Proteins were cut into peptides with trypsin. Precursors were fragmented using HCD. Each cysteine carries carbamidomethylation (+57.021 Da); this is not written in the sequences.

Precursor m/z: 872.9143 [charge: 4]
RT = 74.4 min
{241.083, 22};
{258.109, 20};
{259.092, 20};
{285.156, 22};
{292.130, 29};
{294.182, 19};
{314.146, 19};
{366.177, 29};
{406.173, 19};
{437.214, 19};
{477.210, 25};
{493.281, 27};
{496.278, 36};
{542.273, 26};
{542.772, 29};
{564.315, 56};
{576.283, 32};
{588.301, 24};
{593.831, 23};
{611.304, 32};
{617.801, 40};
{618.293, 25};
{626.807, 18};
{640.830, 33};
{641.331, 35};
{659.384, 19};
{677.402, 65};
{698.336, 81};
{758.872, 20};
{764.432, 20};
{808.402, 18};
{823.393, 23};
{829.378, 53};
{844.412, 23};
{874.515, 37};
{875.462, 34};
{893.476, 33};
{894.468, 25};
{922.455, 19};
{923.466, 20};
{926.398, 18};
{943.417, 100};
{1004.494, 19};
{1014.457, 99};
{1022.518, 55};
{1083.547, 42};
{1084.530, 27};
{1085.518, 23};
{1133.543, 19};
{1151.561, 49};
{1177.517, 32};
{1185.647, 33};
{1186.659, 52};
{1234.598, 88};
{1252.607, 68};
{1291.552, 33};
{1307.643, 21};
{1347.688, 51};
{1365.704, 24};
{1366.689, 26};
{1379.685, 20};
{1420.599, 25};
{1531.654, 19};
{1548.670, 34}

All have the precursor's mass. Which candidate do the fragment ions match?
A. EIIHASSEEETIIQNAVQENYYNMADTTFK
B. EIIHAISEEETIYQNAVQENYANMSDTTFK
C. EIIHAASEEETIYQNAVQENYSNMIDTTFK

It is B, EIIHAISEEETIYQNAVQENYANMSDTTFK.

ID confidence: secure, 99%
Peak labels: 294.18 y2, 496.28 y4, 611.30 y5, 698.34 y6, 829.38 y7, 943.42 y8, 1014.46 y9, 1177.52 y10, 1291.55 y11, 1420.60 y12, 1548.67 y13, 493.28 b4, 564.32 b5, 677.40 b6, 764.43 b7, 893.48 b8, 1022.52 b9, 1151.56 b10, 576.28 b10++, 1252.61 b11, 626.81 b11++, 926.40 y8-NH3, 659.38 b6-H2O, 875.46 b8-H2O, 1133.54 b10-H2O, 1234.60 b11-H2O, 617.80 b11-H2O++, 1347.69 b12-H2O, 241.08 int(EE-H2O), 258.11 int(QE), 259.09 int(EE), 285.16 int(NAV), 292.13 int(YQ), 314.15 int(QNA), 406.17 int(YQN), 477.21 int(YQNA)